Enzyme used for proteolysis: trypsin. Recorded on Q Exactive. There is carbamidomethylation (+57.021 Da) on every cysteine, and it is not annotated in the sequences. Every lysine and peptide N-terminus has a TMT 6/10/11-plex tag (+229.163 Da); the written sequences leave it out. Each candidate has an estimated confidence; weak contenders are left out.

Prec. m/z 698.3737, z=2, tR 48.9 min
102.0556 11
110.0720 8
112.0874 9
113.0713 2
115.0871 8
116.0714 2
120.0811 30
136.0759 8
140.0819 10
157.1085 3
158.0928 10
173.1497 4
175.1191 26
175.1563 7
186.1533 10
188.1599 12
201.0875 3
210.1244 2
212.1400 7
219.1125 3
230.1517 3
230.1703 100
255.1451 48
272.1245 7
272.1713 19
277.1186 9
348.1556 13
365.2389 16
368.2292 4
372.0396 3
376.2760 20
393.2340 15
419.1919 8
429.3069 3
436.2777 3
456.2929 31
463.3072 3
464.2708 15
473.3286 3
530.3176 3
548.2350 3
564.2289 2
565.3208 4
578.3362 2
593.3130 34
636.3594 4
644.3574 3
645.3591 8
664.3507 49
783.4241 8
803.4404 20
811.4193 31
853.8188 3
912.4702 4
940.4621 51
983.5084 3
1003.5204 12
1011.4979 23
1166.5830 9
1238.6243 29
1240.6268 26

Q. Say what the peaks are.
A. 175.1191 (y1 +R) | 272.1713 (y2 +P) | 456.2929 (y4 +AL) | 803.4404 (y7 +AFE) | 1003.5204 (y9 +AE) | 393.2340 (b1 +Y) | 464.2708 (b2 +A) | 593.3130 (b3 +E) | 664.3507 (b4 +A) | 811.4193 (b5 +F) | 940.4621 (b6 +E) | 1011.4979 (b7 +A) | 157.1085 (y1-18) | 158.0928 (y1-17) | 255.1451 (y2-17) | 368.2292 (y3-17) | 365.2389 (a1) | 436.2777 (a2) | 565.3208 (a3) | 636.3594 (a4) | 783.4241 (a5) | 912.4702 (a6) | 983.5084 (a7) | 201.0875 (int. AE) | 219.1125 (int. AF) | 272.1245 (int. AEA) | 277.1186 (int. FE) | 348.1556 (int. EAF) | 419.1919 (int. AEAF) | 102.0556 (imm. E) | 112.0874 (imm. R-17) | 120.0811 (imm. F) | 136.0759 (imm. Y) | 230.1703 (whole tag)

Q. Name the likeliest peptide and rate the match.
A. {"YAEAFEALPR": 0.99}

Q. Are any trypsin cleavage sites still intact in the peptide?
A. The peptide contains none.